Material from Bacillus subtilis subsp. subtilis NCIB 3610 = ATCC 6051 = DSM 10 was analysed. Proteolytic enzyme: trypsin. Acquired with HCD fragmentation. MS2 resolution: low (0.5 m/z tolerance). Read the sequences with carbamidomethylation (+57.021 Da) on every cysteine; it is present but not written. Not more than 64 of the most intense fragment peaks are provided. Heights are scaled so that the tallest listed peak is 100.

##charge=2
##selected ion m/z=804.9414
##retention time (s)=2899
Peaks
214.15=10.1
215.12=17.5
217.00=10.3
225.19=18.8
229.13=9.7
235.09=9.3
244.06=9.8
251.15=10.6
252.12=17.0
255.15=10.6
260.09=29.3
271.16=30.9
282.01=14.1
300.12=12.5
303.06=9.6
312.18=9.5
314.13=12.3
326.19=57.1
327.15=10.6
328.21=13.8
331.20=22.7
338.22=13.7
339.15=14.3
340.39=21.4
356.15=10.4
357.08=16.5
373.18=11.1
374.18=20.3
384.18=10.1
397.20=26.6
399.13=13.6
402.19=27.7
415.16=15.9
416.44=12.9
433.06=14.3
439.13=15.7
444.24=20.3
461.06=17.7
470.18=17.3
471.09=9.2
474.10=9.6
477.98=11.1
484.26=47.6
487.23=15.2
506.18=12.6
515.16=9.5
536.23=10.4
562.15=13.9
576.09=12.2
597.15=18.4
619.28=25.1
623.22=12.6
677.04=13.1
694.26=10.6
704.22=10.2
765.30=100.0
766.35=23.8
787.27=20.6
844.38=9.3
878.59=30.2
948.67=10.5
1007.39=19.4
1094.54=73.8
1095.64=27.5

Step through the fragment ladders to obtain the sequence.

The precursor at m/z 804.9414 with charge 2+ has a neutral mass of 1607.868 Da.

Beginning at water plus a proton (19.018), read the y ions from the C-terminus:
y2 260.09: +241.07 = possibly K/Q + L/I
y3 397.20: +137.11 = H
y4 484.26: +87.06 = S
y5 597.15: +112.89 = L/I
y7 765.30: +168.15 = possibly A + P
y8 878.59: +113.29 = L/I
y9 1007.39: +128.80 = E
y10 1094.54: +87.15 = S
From the final y ion to the full peptide (MH+): 514.34 = unidentified residues

From a start of one proton (1.007), the b ions read from the N-terminal end:
b? 214.15: +213.14 = possibly G + R, or N + V
b? 271.16: +57.01 = G
b? 402.19: +131.03 = M
b? 515.16: +112.97 = L/I
b? 844.38: +329.22 = unidentified residues

Combined: <gap 213.14>GMLSEL<gap 168.15>LSH<gap 241.07>. These steps give only the mass of each gap. Mass does not tell L from I, so L stands for either.

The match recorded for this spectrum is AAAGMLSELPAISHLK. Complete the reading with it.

- AAA: calculated 213.111, observed 213.14
- PA: calculated 168.090, observed 168.15
- LK: calculated 241.179, observed 241.07
Whole peptide: calculated 1607.871 Da, measured 1607.868.

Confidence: 99%
Peaks accounted for: 765.30 = y7, 1094.54 = y10, 484.26 = y4, 271.16 = b4, 878.59 = y8, 260.09 = y2, 402.19 = b5, 1095.64 = y10 13C, 397.20 = y3, 766.35 = y7 13C, 374.18 = a5, 1007.39 = y9, 597.15 = y5, 487.23 = a6, 384.18 = b5-H2O, 214.15 = b3, 515.16 = b6, 844.38 = b9